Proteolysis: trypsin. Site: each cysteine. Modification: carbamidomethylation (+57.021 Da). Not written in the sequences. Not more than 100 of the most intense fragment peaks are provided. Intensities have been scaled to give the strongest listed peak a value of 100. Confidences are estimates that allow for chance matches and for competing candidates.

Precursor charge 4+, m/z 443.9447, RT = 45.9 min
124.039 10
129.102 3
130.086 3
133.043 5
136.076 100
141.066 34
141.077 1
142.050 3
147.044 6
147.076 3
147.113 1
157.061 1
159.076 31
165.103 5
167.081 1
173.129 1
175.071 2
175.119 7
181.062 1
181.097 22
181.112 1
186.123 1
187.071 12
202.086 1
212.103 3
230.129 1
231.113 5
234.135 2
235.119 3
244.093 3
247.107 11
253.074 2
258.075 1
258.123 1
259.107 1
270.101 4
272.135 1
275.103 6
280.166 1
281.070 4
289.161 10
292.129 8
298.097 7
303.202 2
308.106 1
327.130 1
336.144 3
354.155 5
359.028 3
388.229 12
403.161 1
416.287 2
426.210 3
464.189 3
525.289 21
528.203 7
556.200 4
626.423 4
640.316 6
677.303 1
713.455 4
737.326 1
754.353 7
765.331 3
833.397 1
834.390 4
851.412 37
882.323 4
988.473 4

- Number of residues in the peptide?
  14 residues in total.

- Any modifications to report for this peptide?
  No modification to report.

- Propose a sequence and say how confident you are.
  GEYQFCHPNDHVNR
Est. probability: 99%

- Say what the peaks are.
  immonium C(cam) 133.043 | immonium Y 136.076 | a2 159.076 | y1 175.119 | b2 187.071 | internal PN 212.103 | internal HP 235.119 | internal CH-CO 270.101 | y2-NH3 272.135 | y2 289.161 | internal YQ 292.129 | internal CH 298.097 | internal FC 308.106 | internal PND 327.130 | y3 388.229 | y7++ 426.210 | internal HPND 464.189 | y4 525.289 | y5 640.316 | internal PNDHVN 677.303 | y6-NH3 737.326 | y6 754.353 | y7-H2O 833.397 | y7-NH3 834.390 | y7 851.412 | y8 988.473

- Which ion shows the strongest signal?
  Assignment for m/z 136.076: immonium Y, i.e. the immonium ion of tyrosine.

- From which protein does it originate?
  Aspartate ammonia-lyase (aspA, P56149, Helicobacter pylori), residues 122 to 135.

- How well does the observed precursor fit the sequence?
  Theory gives m/z 443.9444; the error is then +0.7 ppm.